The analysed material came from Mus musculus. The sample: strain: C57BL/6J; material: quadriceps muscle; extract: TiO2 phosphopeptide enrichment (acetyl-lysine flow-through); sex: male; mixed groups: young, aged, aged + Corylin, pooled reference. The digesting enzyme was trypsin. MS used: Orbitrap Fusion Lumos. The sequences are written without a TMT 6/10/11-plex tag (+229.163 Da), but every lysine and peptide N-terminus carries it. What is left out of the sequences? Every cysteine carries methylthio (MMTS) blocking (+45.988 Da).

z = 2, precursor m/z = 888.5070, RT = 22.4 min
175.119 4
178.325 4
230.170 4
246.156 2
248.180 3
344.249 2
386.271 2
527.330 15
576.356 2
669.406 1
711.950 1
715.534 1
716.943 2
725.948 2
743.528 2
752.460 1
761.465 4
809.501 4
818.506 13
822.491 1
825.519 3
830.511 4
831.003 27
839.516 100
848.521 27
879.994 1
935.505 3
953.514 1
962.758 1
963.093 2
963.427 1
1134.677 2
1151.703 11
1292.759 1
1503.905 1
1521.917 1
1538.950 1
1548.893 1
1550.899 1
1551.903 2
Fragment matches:
175.119 y(1)
230.170 tag ion
246.156 y(2)
386.271 b(1)
527.330 y(5)
576.356 b(8)-H3PO4^2
715.534 a(2)
716.943 b(11)-H3PO4^2
743.528 b(2)
752.460 b(12)-H3PO4^2
839.516 parent-H3PO4^2
879.994 parent-NH3^2
935.505 y(11)-H3PO4
1151.703 b(8)-H3PO4
1292.759 y(12)-H3PO4
1503.905 b(12)-H3PO4
Ranking:
1. RKPGAGGS(ph)PALAR	90%
Calculated mass: 1774.9973 Da
Error: +1.2 ppm
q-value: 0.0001
Taxon: Mus musculus
Precursor neutral mass: 1774.999 Da